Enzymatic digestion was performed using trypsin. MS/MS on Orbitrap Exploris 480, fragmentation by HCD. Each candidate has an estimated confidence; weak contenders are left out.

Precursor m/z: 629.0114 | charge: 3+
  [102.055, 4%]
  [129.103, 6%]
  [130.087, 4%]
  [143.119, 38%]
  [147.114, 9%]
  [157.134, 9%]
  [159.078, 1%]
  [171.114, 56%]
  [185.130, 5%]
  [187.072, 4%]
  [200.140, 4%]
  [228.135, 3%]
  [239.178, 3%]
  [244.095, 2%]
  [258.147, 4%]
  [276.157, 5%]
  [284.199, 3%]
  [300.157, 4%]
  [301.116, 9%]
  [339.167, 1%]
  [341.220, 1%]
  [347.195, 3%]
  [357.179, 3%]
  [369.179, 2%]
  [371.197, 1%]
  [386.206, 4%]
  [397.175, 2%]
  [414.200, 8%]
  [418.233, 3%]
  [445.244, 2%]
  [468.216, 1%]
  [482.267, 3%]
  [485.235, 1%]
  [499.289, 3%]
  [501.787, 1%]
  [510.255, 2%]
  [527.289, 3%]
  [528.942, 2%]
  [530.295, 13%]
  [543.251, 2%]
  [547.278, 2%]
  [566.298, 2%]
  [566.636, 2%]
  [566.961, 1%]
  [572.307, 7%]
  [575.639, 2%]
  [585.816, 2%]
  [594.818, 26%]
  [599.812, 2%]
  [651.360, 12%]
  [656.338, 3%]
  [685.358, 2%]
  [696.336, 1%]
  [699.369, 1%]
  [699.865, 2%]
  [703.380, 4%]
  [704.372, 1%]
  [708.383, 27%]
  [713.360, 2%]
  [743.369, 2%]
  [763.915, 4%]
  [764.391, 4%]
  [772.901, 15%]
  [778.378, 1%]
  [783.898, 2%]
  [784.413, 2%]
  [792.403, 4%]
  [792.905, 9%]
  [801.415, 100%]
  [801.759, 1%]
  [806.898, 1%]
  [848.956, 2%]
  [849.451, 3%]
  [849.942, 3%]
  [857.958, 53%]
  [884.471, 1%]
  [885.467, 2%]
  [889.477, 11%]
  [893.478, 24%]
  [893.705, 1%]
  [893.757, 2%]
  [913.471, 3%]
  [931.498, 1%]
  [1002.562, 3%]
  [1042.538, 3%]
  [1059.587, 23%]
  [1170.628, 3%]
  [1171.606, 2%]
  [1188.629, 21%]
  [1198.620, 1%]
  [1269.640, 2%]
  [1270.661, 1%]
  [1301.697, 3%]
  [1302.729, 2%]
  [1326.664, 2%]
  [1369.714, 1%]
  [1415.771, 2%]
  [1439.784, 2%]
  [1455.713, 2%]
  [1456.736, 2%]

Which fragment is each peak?
147.11 is y1, 276.16 is y2, 347.20 is y3, 418.23 is y4, 547.28 is y5, 703.38 is y6, 889.48 is y8, 445.24 is y8^2+, 1002.56 is y9, 501.79 is y9^2+, 1059.59 is y10, 530.30 is y10^2+, 1188.63 is y11, 594.82 is y11^2+, 651.36 is y12^2+, 1415.77 is y13, 708.38 is y13^2+, 772.90 is y14^2+, 801.42 is y15^2+, 857.96 is y16^2+, 572.31 is y16^3+, 893.48 is y17^2+, 171.11 is b2, 284.20 is b3, 341.22 is b4, 129.10 is y1-H2O, 130.09 is y1-NH3, 258.15 is y2-H2O, 1170.63 is y11-H2O, 1171.61 is y11-NH3, 585.82 is y11-H2O^2+, 699.37 is y13-H2O^2+, 699.87 is y13-NH3^2+, 764.39 is y14-NH3^2+, 792.40 is y15-H2O^2+, 792.91 is y15-NH3^2+, 848.96 is y16-H2O^2+, 849.45 is y16-NH3^2+, 884.47 is y17-H2O^2+, 566.30 is b6-H2O, 143.12 is a2, 157.13 is int. AL-CO, 159.08 is int. GE-CO, 185.13 is int. AL, 187.07 is int. GE, 200.14 is int. NI-CO, 228.14 is int. NI, 244.10 is int. EN, 300.16 is int. LGE, 301.12 is int. GEN, 339.17 is int. ENI-H2O, 357.18 is int. ENI, 371.20 is int. ALGE, 414.20 is int. LGEN, 102.06 is immonium E

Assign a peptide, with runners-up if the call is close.
VALGENIEGLSVREAAEK (confidence 99%)